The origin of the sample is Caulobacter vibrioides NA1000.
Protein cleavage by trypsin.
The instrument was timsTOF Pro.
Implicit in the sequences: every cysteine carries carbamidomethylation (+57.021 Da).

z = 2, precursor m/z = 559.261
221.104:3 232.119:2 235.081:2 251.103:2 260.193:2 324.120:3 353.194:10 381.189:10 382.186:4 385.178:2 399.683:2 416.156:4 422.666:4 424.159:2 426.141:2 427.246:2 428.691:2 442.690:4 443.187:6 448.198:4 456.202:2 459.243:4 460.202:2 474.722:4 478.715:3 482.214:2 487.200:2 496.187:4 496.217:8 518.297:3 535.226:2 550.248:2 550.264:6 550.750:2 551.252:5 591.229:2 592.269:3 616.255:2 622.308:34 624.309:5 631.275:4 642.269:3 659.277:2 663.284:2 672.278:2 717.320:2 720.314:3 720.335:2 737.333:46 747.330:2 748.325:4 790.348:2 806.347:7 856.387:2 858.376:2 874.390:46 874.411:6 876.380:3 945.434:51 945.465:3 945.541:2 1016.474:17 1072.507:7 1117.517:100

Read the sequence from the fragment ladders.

The precursor sits at m/z 559.261 with charge 2+, so the neutral mass is 1116.507 Da.

y-ion series, C-terminus onward, starting at 19.018 (water plus a proton):
y 459.243: +440.225 = a gap, not read here
y 622.308: +163.065 = Y
y 737.333: +115.025 = D
y 874.390: +137.057 = H
y 945.434: +71.044 = A
y 1016.474: +71.040 = A
Mass difference, last y ion to MH+: 101.04 = T

b ions: N-terminus first, starting mass one proton (1.007):
b 381.189: +380.182 = a gap, not read here
b 496.217: +115.028 = D
b 659.277: +163.060 = Y
b 806.347: +147.070 = F
Gap between the last b ion and the whole peptide (MH+, less water): 293.16 = tentatively H + R, order unknown

Result: TAAHDYF[gap 293.16], incomplete where a mass is shown.

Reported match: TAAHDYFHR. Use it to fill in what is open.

293.16 Da is HR, whose residues add up to 293.160.
Calculated mass 1116.510 Da; observed 1116.507 Da.

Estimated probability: 99%
Ion assignments:
353.194  a4
381.189  b4
416.156  int. HDY
428.691  y6-18^2
448.198  int. YFH
459.243  y3
496.217  b5
550.264  precursor-18^2
550.750  precursor-17^2
622.308  y4
659.277  b6
720.314  y5-17
737.333  y5
806.347  b7
856.387  y6-18
874.390  y6
945.434  y7
1016.474  y8
1117.517  precursor